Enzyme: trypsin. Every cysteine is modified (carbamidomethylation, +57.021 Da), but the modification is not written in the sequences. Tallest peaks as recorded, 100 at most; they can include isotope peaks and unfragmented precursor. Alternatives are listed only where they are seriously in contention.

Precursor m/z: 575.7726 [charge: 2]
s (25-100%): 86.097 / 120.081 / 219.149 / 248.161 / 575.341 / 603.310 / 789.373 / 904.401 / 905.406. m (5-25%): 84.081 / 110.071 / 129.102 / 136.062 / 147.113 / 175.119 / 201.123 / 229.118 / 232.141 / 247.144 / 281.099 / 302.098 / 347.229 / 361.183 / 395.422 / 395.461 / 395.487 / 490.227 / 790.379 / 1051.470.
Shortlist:
* VFDGELQ(+0.98)EGR: 0.99
Modified residues: deamidation on Q7
Monoisotopic mass: 1149.5302 Da
Mass error: +0.4 ppm
Intensity explained: 72%
Backbone bonds with an ion: 8 of 9
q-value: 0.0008
Measured neutral mass: 1149.531 Da
Annotation: 175.119 y1, 232.141 y2, 361.183 y3, 490.227 y4, 603.310 y5, 789.373 y7, 904.401 y8, 1051.470 y9, 247.144 b2, 219.149 a2, 302.098 DGE internal, 86.097 L/I immonium, 120.081 F immonium, 790.379 y7 iso1, 905.406 y8 iso1